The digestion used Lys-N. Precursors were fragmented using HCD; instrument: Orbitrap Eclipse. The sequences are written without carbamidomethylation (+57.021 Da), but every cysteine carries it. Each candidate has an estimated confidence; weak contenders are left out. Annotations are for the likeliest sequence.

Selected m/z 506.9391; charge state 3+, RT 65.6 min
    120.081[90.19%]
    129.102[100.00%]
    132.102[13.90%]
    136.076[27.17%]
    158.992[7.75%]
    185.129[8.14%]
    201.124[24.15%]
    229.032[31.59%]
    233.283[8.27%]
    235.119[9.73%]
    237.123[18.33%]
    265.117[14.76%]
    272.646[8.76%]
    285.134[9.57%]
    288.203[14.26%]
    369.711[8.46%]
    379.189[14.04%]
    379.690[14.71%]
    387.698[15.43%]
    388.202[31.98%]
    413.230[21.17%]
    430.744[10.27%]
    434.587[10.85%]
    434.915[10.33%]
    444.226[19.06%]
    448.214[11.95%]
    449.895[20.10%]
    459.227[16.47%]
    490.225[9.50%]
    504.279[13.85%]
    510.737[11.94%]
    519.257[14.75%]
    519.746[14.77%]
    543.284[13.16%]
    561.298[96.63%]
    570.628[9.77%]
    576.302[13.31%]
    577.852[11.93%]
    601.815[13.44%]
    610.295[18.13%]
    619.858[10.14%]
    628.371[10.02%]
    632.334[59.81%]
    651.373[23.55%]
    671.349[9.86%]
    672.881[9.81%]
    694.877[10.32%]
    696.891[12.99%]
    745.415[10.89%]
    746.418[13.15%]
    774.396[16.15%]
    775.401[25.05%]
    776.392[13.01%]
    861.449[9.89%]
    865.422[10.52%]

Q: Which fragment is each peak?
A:
132.10 → y1
288.20 → y2
504.28 → y4
561.30 → y5
632.33 → y6
745.42 → y7
413.23 → b3
774.40 → b6
387.70 → b6²⁺
543.28 → y5-H2O
379.19 → b6-NH3²⁺
120.08 → imm(F)

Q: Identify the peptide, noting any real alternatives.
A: KFHFVDLAGSERL [0.99]